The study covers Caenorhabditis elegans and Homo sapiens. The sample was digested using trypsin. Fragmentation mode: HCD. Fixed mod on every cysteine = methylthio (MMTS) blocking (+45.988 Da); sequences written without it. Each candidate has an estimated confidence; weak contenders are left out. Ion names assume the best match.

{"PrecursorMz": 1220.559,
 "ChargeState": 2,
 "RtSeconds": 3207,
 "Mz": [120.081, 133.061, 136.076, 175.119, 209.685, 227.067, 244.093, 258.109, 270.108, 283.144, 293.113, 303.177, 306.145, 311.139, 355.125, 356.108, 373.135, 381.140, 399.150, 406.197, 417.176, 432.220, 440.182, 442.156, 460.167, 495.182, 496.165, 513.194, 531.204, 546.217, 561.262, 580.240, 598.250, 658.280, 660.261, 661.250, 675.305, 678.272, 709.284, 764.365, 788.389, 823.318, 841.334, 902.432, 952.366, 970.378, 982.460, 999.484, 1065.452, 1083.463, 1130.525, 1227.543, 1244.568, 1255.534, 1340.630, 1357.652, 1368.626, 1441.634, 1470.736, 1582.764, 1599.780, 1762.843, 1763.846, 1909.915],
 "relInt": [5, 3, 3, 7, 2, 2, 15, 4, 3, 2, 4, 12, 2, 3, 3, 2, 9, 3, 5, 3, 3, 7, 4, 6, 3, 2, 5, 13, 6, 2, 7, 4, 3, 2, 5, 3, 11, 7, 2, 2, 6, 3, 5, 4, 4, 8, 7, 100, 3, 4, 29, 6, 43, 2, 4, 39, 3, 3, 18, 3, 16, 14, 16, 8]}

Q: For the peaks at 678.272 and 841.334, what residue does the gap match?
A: The gap comes to 163.062. The residue that fits is tyrosine (Y), residue mass 163.063.

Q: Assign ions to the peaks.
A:
| m/z | ion |
|---|---|
| 175.119 | y1 |
| 303.177 | y2 |
| 432.220 | y3 |
| 561.262 | y4 |
| 675.305 | y5 |
| 788.389 | y6 |
| 902.432 | y7 |
| 999.484 | y8 |
| 1130.525 | y9 |
| 1244.568 | y10 |
| 1357.652 | y11 |
| 1470.736 | y12 |
| 1599.780 | y13 |
| 1762.843 | y14 |
| 1909.915 | y15 |
| 244.093 | b2 |
| 373.135 | b3 |
| 460.167 | b4 |
| 531.204 | b5 |
| 678.272 | b6 |
| 841.334 | b7 |
| 970.378 | b8 |
| 1083.463 | b9 |
| 1441.634 | b12 |
| 658.280 | y5-17 |
| 982.460 | y8-17 |
| 1227.543 | y10-17 |
| 1340.630 | y11-17 |
| 1582.764 | y13-17 |
| 227.067 | b2-17 |
| 355.125 | b3-18 |
| 356.108 | b3-17 |
| 442.156 | b4-18 |
| 513.194 | b5-18 |
| 660.261 | b6-18 |
| 661.250 | b6-17 |
| 823.318 | b7-18 |
| 952.366 | b8-18 |
| 1065.452 | b9-18 |
| 258.109 | internal-QQ[Deamidated] |
| 283.144 | internal-FY-28 |
| 293.113 | internal-YE |
| 306.145 | internal-SAF |
| 311.139 | internal-FY |
| 406.197 | internal-YEI |
| 440.182 | internal-FYE |
| 120.081 | immonium F |
| 136.076 | immonium Y |
| 1763.846 | y14 13C |

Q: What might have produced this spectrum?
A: DQQ[Deamidated]SAFYEILNMPNLNEEQR (confident)

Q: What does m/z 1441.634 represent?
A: m/z 1441.634 is b12: the first 12 residues (DQQSAFYEILNM), charge 1+.